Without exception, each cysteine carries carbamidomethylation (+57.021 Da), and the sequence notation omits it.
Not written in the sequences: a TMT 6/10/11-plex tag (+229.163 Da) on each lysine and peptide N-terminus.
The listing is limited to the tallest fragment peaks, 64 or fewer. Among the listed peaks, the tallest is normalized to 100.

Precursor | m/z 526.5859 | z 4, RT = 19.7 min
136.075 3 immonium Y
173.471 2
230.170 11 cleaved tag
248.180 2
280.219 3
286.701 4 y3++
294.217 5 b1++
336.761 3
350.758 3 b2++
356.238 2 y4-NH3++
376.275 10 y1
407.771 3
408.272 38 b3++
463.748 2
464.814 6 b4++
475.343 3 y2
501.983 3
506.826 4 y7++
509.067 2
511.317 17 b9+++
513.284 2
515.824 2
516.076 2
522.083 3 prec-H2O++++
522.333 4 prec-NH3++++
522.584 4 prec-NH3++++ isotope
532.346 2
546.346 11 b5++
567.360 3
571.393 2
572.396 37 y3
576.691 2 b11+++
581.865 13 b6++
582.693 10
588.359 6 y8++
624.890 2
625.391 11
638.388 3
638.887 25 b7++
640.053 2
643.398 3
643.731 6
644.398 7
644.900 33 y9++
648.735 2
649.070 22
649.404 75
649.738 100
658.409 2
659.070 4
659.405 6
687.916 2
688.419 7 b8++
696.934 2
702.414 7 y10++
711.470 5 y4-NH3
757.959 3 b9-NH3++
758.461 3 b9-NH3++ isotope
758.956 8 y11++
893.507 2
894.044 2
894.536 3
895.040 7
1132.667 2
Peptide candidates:
* KLDLYANVRPVK - 99%
Calculated mass: 2102.3184 Da | Mass error: -1.9 ppm | Explained intensity: 47% | Backbone bonds with an ion: 11 of 11 | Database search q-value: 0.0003 | Protein match: homoisocitrate dehydrogenase (CTHT_0055150, G0SBX6) | Species: Chaetomium thermophilum | Neutral mass: 2102.314 Da

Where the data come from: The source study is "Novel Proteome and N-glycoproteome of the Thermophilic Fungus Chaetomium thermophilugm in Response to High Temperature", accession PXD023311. The sample is from Thermochaetoides thermophila. Conditions of this sample: strain: CGMCC 3.17990; material: mycelium; medium: CCM medium; time: 3 days growth; temperature: 30, 50 and 55 °C mixed in one TMT set; fraction: 17. The proteins were cleaved with trypsin. Note that the data were acquired on Q Exactive Plus with HCD fragmentation.